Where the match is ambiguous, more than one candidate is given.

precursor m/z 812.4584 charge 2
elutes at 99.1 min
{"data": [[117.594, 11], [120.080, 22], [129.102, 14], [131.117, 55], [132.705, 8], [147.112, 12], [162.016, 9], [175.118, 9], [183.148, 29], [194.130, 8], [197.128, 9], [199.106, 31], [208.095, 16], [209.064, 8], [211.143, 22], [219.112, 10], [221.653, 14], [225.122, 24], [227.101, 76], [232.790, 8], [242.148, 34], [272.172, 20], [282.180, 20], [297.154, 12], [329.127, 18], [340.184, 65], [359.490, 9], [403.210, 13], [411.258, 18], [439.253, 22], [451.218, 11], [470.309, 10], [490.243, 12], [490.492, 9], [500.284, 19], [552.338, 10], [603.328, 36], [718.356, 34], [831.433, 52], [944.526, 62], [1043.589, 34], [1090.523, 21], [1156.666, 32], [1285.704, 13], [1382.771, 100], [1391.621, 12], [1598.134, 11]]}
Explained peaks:
175.118,y1 +R
272.172,y2 +P
403.210,y3 +M
490.243,y4 +S
603.328,y5 +I
718.356,y6 +D
831.433,y7 +L
944.526,y8 +L
1043.589,y9 +V
1156.666,y10 +L
1285.704,y11 +E
1382.771,y12 +P
242.148,b2 +LQ
225.122,b2-NH3
451.218,b4-NH3
199.106,internal-PE-CO
227.101,internal-PE
340.184,internal-PEL
439.253,internal-PELV
552.338,internal-PELVL
Top hit: LQPELVLLDISMPR, probability 0.99
Elemental formula: C73H126N18O21S; Monoisotopic mass: 1622.9066 Da; Precursor error: -2.7 ppm; Share of listed intensity explained: 62%; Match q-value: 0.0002; Organism: Nitrospira moscoviensis; Order not fixed by the main ion series: L1-Q2

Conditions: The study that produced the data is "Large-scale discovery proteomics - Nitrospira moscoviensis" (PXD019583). The sample was taken from Nitrospira moscoviensis. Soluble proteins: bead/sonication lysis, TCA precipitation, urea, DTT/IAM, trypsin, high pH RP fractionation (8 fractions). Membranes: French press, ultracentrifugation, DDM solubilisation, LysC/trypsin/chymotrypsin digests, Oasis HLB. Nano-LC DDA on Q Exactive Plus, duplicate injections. Sample details: run type: fraction series; strain: M-1; genome: NZ_CP011801.1; material: cells; medium: NOB mineral salts medium with nitrite; setting: membrane bioreactor, steady state; extract: soluble protein fraction, high pH reversed-phase fractionated; fraction: high pH fraction 7. Peptides were generated by digestion with trypsin.